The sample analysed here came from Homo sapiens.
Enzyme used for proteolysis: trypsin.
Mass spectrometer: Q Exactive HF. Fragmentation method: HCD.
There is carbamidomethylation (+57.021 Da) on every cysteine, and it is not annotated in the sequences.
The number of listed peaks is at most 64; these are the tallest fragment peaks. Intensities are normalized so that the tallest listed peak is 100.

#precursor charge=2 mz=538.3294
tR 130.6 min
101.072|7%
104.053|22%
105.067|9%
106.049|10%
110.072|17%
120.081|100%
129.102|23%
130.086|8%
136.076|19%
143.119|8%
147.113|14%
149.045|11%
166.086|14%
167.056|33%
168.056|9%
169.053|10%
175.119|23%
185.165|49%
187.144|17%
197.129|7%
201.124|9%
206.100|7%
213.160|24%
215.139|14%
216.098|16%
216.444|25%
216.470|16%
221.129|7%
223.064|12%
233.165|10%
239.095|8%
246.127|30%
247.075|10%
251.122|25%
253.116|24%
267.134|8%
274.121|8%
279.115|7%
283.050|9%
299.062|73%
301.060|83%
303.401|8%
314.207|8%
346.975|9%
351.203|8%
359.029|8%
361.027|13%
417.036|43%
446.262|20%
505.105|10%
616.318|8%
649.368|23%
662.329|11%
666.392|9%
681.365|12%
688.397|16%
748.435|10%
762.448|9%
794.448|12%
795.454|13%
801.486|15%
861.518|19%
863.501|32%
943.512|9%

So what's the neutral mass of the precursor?
By the relation M = (m/z − 1.00728) × 2, M is 1074.644 Da.

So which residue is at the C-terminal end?
K, that is, lysine.

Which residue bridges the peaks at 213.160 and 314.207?
The gap amounts to 101.047; the matching residue is threonine (T) at residue mass 101.048.

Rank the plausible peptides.
VLTLFQNIK
Conf.: 99%

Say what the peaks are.
101.072 immonium Q, 120.081 immonium F, 129.102 y1-H2O, 130.086 y1-NH3, 147.113 y1, 185.165 a2, 213.160 b2, 314.207 b3, 649.368 y5, 762.448 y6, 863.501 y7

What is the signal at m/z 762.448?
mz=762.448; ion=y6; description=the last 6 residues (LFQNIK), charge 1+

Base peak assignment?
The peak at m/z 120.081 belongs to immonium F, i.e. the immonium ion of phenylalanine.

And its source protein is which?
Armadillo repeat-containing protein 10 (ARMC10, Q8N2F6), residues 280 to 288.